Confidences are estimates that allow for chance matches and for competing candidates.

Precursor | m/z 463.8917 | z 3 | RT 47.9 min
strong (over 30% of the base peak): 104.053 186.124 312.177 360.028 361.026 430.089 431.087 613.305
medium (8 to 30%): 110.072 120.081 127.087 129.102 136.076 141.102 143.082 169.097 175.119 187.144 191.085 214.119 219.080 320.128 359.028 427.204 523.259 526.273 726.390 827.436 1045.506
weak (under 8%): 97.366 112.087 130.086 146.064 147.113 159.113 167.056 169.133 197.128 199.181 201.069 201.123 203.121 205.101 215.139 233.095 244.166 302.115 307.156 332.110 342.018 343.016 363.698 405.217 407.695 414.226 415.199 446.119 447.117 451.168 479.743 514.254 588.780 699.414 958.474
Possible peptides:
- NVMSMTLSVDHR: confident, 99%
Mods: none | Calculated mass: 1388.6541 Da | Precursor mass error: -0.6 ppm | Matched intensity: 60% | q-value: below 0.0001 | Source protein: Acetyltransferase component of pyruvate dehydrogenase complex (Pden_3890, A1B8W2) | Organism: Paracoccus denitrificans | Observed mass: 1388.653 Da | Order not shown by the fragments: N1-V2
Ion assignments: 104.053 M immonium, 110.072 H immonium, 112.087 R-NH3 immonium, 175.119 y1, 186.124 a2, 187.144 internal TL-CO, 191.085 internal MS-CO, 197.128 internal TL-H2O, 201.069 internal MS-H2O, 201.123 internal LS, 205.101 y3-H2O²⁺, 214.119 b2, 215.139 internal TL, 219.080 internal MS, 233.095 internal MT, 302.115 internal SMT-H2O, 307.156 y5²⁺, 312.177 y2, 320.128 internal SMT, 363.698 y6²⁺, 405.217 y7-H2O²⁺, 414.226 y7²⁺, 427.204 y3, 451.168 internal MSMT, 479.743 y8²⁺, 514.254 y9-H2O²⁺, 523.259 y9²⁺, 526.273 y4, 588.780 y10²⁺, 613.305 y5, 726.390 y6, 827.436 y7, 958.474 y8, 1045.506 y9

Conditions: Sample from Paracoccus denitrificans SD1. Conditions of this sample: material: cells. enzyme=trypsin. These are HCD spectra acquired on Orbitrap Exploris 480.